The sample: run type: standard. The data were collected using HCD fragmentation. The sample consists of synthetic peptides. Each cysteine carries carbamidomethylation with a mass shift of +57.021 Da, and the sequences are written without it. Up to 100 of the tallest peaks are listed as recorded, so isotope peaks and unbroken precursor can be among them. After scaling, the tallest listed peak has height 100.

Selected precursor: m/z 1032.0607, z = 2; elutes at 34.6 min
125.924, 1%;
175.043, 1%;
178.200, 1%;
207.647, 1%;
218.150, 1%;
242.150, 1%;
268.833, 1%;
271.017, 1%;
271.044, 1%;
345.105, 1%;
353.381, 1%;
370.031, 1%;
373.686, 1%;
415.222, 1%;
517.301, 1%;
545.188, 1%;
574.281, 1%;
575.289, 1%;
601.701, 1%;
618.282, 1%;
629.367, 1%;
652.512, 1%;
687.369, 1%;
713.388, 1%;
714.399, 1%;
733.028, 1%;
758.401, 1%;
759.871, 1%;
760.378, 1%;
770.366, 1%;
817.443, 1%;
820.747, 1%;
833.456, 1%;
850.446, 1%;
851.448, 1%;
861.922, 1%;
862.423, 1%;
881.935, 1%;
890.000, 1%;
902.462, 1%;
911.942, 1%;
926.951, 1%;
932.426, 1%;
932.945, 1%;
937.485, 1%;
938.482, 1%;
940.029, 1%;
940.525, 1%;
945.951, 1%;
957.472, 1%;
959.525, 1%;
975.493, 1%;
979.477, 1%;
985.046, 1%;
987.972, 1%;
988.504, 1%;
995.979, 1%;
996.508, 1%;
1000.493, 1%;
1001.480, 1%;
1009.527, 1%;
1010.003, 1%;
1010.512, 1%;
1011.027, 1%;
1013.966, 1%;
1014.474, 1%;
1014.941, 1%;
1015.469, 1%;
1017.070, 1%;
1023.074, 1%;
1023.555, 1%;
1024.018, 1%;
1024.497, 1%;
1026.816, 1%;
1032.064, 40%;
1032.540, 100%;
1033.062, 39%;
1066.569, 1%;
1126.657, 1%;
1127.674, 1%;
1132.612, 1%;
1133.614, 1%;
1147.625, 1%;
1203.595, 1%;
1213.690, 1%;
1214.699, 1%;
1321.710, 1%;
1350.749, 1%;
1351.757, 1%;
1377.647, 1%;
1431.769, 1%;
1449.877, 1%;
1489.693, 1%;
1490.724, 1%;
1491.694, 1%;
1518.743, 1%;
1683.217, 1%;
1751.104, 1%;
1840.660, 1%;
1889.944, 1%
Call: SPTLSQVHSPLVTSPSANLK
Assignment confidence: highly likely, 90%
PTMs: none; Formula: C90H151N25O30; Intensity explained: 23%; Stretches of unproven order: S1-P2, T3-V7, P10-L11, T13-S14, P15-N18, L19-K20
Ions assigned: p++ (1032.06); p-NH3++ (1023.56); p-H2O++ (1023.07); y13 (1350.75); b8 (850.45); b9 (937.49); y11 (1126.66); y13 iso1 (1351.76); y6 (629.37); y12 (1213.69); b7 (713.39); y12 iso1 (1214.70); b8 iso1 (851.45); y18++ (940.03); y18++ iso1 (940.53); b9 iso1 (938.48); y8 (817.44); b18++ (902.46); b11 (1147.63)